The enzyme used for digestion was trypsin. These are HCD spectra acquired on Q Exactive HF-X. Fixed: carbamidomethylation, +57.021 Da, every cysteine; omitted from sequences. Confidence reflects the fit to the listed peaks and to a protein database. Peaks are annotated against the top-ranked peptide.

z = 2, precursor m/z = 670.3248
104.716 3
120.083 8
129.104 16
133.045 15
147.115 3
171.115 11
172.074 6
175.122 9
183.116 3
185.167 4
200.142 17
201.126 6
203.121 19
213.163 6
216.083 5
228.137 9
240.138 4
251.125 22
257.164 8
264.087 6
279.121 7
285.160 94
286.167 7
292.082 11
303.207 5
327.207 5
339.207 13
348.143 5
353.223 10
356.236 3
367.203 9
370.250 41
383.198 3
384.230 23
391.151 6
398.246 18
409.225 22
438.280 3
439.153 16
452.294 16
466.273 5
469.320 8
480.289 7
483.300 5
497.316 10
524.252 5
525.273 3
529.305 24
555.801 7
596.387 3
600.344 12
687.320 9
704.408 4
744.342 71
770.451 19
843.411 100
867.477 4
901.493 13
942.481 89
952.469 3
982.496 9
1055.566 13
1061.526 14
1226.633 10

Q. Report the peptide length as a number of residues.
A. Residue count: 12.

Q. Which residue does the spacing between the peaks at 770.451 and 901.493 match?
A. The gap amounts to 131.042; the matching residue is methionine (M) at residue mass 131.040.

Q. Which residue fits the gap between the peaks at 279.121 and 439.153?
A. The match is cysteine (C) with carbamidomethylation: gap 160.032, residue mass 160.031.

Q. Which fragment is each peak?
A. 147.12 (y1) | 303.21 (y3) | 529.31 (y5) | 600.34 (y6) | 770.45 (y8) | 901.49 (y9) | 1061.53 (y10) | 279.12 (b2) | 439.15 (b3) | 129.10 (y1-H2O) | 251.13 (a2) | 120.08 (imm(F)) | 133.05 (imm(C(cam)))

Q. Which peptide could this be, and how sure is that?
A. FMCMVAAPEGVK - very strong
Likely also present: IGNIVVGYDYAR, charge 2, m/z 670.36; its peaks: 171.12 (b2) | 175.12 (y1) | 285.16 (b3) | 398.25 (b4) | 409.23 (y3) | 497.32 (b5) | 524.25 (y4) | 596.39 (b6) | 687.32 (y5) | 744.34 (y6) | 843.41 (y7) | 942.48 (y8) | 1055.57 (y9) | 1226.63 (y11)